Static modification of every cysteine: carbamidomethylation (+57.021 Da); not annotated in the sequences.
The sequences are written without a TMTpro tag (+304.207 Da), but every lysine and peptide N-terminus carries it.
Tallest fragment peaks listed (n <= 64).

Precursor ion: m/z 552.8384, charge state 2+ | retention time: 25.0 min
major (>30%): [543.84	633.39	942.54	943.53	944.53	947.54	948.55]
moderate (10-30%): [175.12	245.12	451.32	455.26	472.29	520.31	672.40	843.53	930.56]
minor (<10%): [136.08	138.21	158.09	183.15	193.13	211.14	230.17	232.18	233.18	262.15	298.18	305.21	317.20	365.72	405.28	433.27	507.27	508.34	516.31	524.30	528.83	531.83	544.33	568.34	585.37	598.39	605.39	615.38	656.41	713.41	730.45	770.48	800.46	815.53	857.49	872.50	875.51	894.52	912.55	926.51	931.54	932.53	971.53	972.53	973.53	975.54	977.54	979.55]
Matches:
  QSLPLSR (confidence 0.99)
Mods: only the fixed ones; Chemical formula: C42[13C]7H86N12[15N]2O14; Calculated mass: 1103.6623 Da; Precursor error: -0.1 ppm; Explained intensity: 34%; Cleavages seen: 6 of 6; Source protein: SRC kinase signaling inhibitor 1 (Srcin1, Q9QWI6); Neutral mass: 1103.662 Da; Residues whose order the peaks leave open: none
Fragment ions: 633.39 [b3] | 543.84 [parent-H2O++] | 175.12 [y1] | 455.26 [y4-NH3] | 843.53 [b5] | 672.40 [y6] | 520.31 [b2] | 472.29 [y4] | 930.56 [b6] | 245.12 [y2-NH3] | 433.27 [b1] | 605.39 [a3] | 158.09 [y1-NH3] | 615.38 [b3-H2O] | 585.37 [y5] | 305.21 [intact tag] | 298.18 [internal-SLP] | 262.15 [y2] | 544.33 [parent-NH3++] | 713.41 [b4-NH3] | 912.55 [b6-H2O] | 815.53 [a5] | 730.45 [b4] | 405.28 [a1] | 568.34 [y5-NH3]

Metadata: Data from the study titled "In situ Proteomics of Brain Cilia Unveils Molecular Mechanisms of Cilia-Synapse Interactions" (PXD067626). The sample material stems from Mus musculus. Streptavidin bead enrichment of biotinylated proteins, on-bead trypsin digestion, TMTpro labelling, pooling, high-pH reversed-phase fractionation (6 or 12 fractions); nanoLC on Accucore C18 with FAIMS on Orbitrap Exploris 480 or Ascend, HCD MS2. Sample details: extract: streptavidin-enriched biotinylated proteins; fraction: fraction 8. Peptides were produced with trypsin as the protease. The data were collected using HCD fragmentation.